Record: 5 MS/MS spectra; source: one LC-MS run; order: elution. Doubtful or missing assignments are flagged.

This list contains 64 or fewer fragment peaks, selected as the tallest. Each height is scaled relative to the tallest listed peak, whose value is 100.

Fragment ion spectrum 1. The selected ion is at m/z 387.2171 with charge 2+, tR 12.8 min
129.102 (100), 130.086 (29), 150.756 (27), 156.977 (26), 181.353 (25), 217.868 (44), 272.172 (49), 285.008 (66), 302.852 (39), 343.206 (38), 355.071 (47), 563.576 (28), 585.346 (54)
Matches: {"KSSQAPR": "tentative"}
Assigned peaks: 272.172 (y2+), 343.206 (y3+)

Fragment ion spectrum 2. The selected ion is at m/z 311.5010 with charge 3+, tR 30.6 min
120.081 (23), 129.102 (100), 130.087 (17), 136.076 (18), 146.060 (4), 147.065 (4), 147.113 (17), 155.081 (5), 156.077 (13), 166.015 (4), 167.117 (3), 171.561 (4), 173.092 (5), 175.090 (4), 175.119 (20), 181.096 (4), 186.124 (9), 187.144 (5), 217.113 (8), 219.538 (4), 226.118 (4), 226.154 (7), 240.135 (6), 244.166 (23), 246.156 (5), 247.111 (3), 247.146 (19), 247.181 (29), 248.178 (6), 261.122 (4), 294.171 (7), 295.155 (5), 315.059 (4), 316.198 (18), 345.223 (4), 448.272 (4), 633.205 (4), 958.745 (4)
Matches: unidentified

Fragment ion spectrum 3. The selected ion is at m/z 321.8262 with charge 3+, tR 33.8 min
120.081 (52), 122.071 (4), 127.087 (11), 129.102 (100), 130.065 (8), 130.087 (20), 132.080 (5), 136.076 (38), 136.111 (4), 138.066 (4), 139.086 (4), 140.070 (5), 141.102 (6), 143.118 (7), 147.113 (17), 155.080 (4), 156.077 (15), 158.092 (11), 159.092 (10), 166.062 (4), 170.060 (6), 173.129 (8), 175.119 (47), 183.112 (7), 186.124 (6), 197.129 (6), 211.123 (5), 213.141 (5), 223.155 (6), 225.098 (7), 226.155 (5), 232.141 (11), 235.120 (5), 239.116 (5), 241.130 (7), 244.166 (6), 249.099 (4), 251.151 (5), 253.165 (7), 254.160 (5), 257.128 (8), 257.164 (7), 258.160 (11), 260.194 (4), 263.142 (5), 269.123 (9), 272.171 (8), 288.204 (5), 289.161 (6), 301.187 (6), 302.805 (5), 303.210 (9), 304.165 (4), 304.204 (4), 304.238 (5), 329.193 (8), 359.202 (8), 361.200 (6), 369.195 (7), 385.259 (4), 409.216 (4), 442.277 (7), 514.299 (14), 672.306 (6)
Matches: unknown

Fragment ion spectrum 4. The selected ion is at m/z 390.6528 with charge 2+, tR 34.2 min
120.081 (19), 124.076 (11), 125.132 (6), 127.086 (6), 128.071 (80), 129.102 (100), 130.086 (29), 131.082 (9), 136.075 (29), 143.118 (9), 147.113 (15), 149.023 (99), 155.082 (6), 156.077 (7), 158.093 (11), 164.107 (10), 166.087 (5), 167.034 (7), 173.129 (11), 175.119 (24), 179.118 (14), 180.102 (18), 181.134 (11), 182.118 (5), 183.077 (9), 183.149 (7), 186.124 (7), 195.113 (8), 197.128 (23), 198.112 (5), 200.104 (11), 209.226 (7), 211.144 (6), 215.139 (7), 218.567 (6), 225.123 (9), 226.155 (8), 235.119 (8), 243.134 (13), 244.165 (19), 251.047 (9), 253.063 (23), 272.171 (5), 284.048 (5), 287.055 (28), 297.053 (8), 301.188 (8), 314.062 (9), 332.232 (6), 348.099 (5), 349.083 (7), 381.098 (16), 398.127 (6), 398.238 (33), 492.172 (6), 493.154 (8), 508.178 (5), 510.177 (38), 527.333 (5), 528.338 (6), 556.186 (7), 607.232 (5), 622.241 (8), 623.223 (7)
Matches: not identified

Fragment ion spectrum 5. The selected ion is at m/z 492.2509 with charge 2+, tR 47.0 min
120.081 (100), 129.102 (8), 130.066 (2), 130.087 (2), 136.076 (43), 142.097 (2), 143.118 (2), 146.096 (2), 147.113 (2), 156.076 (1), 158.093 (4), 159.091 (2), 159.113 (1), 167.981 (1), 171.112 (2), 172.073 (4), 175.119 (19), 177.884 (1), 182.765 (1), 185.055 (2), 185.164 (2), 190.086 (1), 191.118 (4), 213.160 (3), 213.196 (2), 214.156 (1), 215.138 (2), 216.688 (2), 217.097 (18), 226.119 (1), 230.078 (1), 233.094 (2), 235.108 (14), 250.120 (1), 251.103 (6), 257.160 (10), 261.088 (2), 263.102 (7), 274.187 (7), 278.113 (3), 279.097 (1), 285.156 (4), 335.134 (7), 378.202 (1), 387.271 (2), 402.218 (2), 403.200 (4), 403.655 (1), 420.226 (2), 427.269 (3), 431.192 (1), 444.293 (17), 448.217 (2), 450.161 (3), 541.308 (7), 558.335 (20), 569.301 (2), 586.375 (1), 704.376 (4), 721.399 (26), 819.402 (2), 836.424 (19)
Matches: unknown

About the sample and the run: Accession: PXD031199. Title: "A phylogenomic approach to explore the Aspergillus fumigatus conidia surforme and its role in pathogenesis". Sample conditions: material: conidial surface peptides (trypsin shaving); medium: potato dextrose agar. The protease used was trypsin. Spectra were acquired on Q Exactive HF.